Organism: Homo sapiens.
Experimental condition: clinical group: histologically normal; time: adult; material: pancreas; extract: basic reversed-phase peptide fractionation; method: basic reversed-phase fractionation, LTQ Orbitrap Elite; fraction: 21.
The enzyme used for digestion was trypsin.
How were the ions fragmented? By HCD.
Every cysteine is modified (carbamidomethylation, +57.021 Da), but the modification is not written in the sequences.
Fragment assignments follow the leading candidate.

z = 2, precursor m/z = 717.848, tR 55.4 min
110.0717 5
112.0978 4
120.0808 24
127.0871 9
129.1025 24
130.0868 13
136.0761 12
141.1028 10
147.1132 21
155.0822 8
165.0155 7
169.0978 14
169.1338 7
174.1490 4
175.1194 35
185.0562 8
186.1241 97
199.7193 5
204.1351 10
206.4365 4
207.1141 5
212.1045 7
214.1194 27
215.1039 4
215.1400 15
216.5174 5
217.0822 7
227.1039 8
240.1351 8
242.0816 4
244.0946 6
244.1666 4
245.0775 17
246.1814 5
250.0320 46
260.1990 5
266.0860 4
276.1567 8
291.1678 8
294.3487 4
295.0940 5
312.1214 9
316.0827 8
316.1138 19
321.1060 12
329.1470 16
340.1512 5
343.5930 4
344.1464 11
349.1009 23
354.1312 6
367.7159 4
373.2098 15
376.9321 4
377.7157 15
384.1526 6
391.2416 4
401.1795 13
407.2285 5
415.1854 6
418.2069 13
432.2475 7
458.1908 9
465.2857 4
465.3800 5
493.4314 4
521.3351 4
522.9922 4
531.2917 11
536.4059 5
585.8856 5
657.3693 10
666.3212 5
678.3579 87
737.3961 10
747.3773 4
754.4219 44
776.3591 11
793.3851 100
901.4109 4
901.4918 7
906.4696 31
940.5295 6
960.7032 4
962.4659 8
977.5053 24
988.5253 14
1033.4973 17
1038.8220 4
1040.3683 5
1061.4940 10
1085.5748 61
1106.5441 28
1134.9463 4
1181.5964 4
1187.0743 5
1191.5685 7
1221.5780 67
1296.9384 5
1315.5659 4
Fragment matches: 120.0808: imm. F, 175.1194: y1, 186.1241: a2, 214.1194: b2, 215.1039: int. VD, 217.0822: int. DE-CO, 244.0946: int. NE, 245.0775: int. DE, 312.1214: b3-NH3, 316.1138: int. DEA, 329.1470: b3, 344.1464: int. VDE, 401.1795: y3-NH3, 415.1854: int. VDEA, 418.2069: y3, 458.1908: b4, 531.2917: y4, 678.3579: y5, 776.3591: y6-NH3, 793.3851: y6, 906.4696: y7, 977.5053: y8, 1106.5441: y9, 1221.5780: y10
Match: NVDEAIN(deam)FINER
Chance of being right: 0.99
Modified residues: deamidation on N7; Theoretical neutral mass: 1433.6787 Da; Intensity explained: 49%; Bonds covered: 9 of 11; Order not fixed by the main ion series: N1-V2, N10-E11